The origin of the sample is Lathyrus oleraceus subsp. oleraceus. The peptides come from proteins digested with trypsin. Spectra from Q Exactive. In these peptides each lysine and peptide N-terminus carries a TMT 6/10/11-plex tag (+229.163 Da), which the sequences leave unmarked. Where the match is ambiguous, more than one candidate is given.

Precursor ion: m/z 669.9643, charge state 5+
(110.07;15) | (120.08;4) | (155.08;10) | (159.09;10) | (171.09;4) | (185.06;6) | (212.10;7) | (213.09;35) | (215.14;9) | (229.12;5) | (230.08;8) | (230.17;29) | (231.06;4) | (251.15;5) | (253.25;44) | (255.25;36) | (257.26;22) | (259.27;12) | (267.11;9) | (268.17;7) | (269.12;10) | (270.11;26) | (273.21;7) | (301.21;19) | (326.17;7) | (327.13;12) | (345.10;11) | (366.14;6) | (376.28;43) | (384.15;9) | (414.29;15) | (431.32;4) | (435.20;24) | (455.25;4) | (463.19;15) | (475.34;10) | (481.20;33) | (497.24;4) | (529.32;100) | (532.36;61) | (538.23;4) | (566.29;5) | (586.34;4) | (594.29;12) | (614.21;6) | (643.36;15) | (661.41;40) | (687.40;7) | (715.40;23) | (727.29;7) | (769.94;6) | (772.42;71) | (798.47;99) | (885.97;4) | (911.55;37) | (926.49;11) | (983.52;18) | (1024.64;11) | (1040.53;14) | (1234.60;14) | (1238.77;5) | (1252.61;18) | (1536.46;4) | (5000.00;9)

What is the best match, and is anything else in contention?
ALDWGPGGGPDLIVDDGGDATLLIHEGVK [99%]

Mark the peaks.
immonium H at 110.07, internal-GP at 155.08, immonium W at 159.09, internal-GPG at 212.10, internal-PD at 213.09, internal-TL at 215.14, internal-DGG at 230.08, intact tag at 230.17, internal-DD at 231.06, internal-IH at 251.15, internal-HE at 267.11, internal-GPGG at 269.12, internal-GPD at 270.11, a(1) at 273.21, b(1) at 301.21, internal-PDL at 326.17, internal-GGPD at 327.13, internal-DDGG at 345.10, y(1) at 376.28, b(2) at 414.29, y(2) at 475.34, internal-PGGGPD at 481.20, b(3) at 529.32, y(3) at 532.36, y(4) at 661.41, a(4) at 687.40, b(4) at 715.40, y(13)++ at 769.94, b(5) at 772.42, y(5) at 798.47, y(6) at 911.55, b(7) at 926.49, b(8) at 983.52, y(7) at 1024.64, b(9) at 1040.53, b(11)-H2O at 1234.60, y(9) at 1238.77, b(11) at 1252.61

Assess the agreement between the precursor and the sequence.
Calculation gives m/z 669.9604, hence an error of +5.8 ppm.